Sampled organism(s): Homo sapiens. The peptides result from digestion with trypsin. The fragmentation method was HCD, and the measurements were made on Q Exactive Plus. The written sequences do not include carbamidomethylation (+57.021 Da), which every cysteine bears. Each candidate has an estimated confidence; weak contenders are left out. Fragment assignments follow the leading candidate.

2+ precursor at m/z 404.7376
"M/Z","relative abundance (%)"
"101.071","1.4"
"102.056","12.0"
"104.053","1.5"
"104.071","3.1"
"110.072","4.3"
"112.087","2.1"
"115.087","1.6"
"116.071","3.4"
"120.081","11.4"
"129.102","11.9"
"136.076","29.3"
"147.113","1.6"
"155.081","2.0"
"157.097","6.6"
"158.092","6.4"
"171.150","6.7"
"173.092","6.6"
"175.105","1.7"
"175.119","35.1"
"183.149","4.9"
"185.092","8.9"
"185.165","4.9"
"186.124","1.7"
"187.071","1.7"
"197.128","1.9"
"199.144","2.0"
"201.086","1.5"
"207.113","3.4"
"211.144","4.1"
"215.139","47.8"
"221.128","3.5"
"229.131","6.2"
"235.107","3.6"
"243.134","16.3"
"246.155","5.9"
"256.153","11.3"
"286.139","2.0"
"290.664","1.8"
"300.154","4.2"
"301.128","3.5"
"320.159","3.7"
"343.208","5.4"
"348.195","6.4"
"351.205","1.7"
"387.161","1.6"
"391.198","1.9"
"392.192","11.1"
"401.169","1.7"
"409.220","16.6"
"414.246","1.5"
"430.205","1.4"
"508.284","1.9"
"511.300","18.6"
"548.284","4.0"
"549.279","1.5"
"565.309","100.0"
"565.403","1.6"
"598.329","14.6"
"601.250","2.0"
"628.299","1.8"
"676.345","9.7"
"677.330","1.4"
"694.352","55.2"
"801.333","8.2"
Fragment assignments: 112.087 -> imm R-NH3, 158.092 -> y1-NH3, 175.119 -> y1, 183.149 -> a2, 211.144 -> b2, 229.131 -> y2-NH3, 246.155 -> y2, 256.153 -> y5²⁺, 290.664 -> y6-H2O²⁺, 343.208 -> y3, 348.195 -> y7²⁺, 414.246 -> y4, 511.300 -> y5, 598.329 -> y6
Sequences that fit:
  LPSPAPAR (near certain)
PTMs: none | Theoretical neutral mass: 807.4603 Da | Explained intensity: 22% | Cleavages seen: 7 of 7 | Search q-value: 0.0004 | From protein: MICAL-like protein 2 (MICALL2, Q8IY33) | Position in protein: 141-148 | Species: Homo sapiens | Observed mass: 807.461 Da | Order taken from the database: none
Apparently also in the isolation window: IEGVYAR [z=2] - 243.134 -> b2, 300.154 -> b3, 409.220 -> y3, 508.284 -> y4, 565.309 -> y5, 694.352 -> y6